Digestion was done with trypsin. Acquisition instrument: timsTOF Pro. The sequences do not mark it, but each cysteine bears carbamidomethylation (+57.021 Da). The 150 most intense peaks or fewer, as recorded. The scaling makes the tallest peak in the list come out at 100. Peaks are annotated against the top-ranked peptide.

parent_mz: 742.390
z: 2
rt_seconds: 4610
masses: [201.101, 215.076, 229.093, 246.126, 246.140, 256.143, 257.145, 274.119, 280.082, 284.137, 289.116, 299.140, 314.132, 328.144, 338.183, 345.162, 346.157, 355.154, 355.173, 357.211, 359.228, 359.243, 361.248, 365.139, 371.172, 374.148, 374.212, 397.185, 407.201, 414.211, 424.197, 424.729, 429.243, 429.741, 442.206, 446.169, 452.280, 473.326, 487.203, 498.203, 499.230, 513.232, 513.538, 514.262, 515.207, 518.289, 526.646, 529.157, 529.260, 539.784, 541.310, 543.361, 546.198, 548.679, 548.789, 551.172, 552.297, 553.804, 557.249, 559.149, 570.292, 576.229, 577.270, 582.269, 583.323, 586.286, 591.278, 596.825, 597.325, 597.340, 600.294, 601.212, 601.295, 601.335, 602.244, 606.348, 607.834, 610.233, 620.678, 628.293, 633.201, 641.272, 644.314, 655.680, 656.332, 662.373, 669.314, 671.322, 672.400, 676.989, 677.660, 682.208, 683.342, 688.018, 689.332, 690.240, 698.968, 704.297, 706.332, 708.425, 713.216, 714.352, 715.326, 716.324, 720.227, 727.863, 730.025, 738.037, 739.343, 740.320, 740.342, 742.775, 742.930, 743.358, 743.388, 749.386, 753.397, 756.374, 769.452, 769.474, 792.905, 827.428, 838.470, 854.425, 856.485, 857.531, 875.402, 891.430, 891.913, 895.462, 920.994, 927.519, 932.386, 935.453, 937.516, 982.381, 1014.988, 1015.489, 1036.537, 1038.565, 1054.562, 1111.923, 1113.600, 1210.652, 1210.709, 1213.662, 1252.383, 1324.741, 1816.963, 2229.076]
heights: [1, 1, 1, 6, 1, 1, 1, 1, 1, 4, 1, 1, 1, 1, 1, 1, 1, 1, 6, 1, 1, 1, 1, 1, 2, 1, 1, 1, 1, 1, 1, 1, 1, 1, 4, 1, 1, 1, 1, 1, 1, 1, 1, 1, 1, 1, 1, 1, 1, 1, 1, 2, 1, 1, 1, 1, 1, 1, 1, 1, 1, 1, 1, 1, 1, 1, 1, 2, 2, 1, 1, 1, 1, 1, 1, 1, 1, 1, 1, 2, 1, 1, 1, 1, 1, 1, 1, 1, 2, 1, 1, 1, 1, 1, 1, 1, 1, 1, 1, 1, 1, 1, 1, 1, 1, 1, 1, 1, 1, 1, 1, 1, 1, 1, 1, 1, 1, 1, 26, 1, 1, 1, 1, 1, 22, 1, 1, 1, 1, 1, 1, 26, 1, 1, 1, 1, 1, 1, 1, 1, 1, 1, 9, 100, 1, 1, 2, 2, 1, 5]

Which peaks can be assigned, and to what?
y11+ 1210.652, y9+ 927.519, y7+ 769.452, y8+ 856.485, y10+ 1113.600, a2+ 246.126, int. PWA 355.173, int. PW 284.137, int. PWAS 442.206, b5+ 628.293, b3+ 371.172, y5+ 543.361, y11-H2O++ isotope 597.325, y11-H2O++ 596.825, y6+ 672.400, a5+ 600.294, b2+ 274.119, b4+ 557.249, int. PW-CO 256.143, a5+ isotope 601.295, y12++ 662.373, y8-H2O+ 838.470, y3+ 359.243, y10-NH3++ 548.789, b6+ 715.326, b6+ isotope 716.324, int. SPE 314.132

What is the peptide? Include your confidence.
CLPWASPEALALR
Posterior probability: 0.99

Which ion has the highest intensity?
m/z 1210.652 is assigned as y11+, that is, the last 11 residues (PWASPEALALR), charge 1+.